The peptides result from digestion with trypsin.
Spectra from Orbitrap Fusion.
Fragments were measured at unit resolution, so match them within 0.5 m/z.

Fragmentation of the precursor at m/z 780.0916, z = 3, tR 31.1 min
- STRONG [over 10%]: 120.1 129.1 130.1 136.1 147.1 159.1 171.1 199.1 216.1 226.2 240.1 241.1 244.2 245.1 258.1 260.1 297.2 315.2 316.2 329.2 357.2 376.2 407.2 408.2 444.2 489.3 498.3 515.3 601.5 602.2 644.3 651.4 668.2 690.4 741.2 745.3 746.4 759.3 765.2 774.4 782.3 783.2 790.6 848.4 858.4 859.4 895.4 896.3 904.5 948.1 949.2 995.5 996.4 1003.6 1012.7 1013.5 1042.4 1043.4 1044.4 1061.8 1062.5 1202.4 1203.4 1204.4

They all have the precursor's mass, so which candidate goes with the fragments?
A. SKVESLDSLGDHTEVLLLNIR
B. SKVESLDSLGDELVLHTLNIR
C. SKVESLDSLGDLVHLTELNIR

SKVESLDSLGDLVHLTELNIR, candidate C. Matches (b and y ions) = 15 for A, 14 for B and 19 for C.

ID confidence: almost certain, 99%
Peak assignments: b(2) (216.1) | y(4)^2 (258.1) | b(3)-18 (297.2) | b(3) (315.2) | b(4) (444.2) | y(13)^3 or y(8)^2 (498.3) | y(4) (515.3) | y(5) or b(6) (644.3) | y(12)^2 (690.4) | b(14)^2 or b(7)-18 (741.2) | y(6) (745.3) | y(6) iso1 (746.4) | b(7) (759.3) | prec-18^3 (774.4) | y(14)^2 (790.6) | y(15)^2 or b(16)^2 (848.4) | y(7) (858.4) | y(7) iso1 (859.4) | y(16)^2 (904.5) | y(17)^2 (948.1) | y(8) (995.5) | y(8) iso1 (996.4) | y(18)-18^2 (1003.6) | y(18)^2 (1012.7) | y(19)^2 (1062.5)